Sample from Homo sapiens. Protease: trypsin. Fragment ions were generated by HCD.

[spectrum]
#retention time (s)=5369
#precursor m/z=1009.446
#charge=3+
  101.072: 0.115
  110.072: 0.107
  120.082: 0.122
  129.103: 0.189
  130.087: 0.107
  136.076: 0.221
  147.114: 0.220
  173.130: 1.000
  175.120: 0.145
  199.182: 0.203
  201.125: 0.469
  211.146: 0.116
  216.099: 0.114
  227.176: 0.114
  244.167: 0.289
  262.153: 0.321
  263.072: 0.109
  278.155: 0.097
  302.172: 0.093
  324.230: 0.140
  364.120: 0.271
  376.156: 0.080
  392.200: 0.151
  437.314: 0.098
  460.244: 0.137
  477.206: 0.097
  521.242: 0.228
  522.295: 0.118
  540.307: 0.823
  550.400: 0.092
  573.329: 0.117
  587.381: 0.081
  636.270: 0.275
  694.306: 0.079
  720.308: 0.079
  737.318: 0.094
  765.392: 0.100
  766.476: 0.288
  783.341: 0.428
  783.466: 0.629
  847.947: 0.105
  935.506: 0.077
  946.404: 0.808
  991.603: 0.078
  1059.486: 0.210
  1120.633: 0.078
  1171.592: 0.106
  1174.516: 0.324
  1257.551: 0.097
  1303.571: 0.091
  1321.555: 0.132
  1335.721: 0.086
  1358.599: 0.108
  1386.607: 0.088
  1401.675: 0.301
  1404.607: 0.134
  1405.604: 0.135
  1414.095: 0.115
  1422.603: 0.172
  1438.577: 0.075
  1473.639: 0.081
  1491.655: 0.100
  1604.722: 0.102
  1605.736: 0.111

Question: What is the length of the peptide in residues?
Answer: Residue count: 26.

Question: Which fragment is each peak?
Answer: y1 +K = 147.114; y2 +M = 278.155; y3 +N = 392.200; y4 +E = 521.242; y5 +D = 636.270; y6 +F = 783.341; y7 +Y = 946.404; y8 +I = 1059.486; y9 +D = 1174.516; y10 +M[+15.9949] = 1321.555; y11 +T = 1422.603; b2 +TV = 201.125; b3 +T = 302.172; b12 = 1303.571; b13 +T = 1404.607; b14 +S = 1491.655; b15 +L = 1604.722; y1-18 = 129.103; y1-17 = 130.087; y10-64 = 1257.551; y11-64 = 1358.599; b13-18 = 1386.607; b14-18 = 1473.639; b14-18^2 = 737.318; a2 = 173.130; int. TN = 216.099; int. M[+15.9949]D = 263.072; int. TM[+15.9949]D = 364.120; int. M[+15.9949]DI = 376.156; int. LTM[+15.9949]D = 477.206; imm H = 110.072; imm F = 120.082; imm Y = 136.076; b13 isotope = 1405.604; b15 isotope = 1605.736

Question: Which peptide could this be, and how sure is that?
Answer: TVTNFNSAHDTDTSLTM[+15.9949]DIYFDENMK
Posterior probability: 0.99
Not ruled out: none found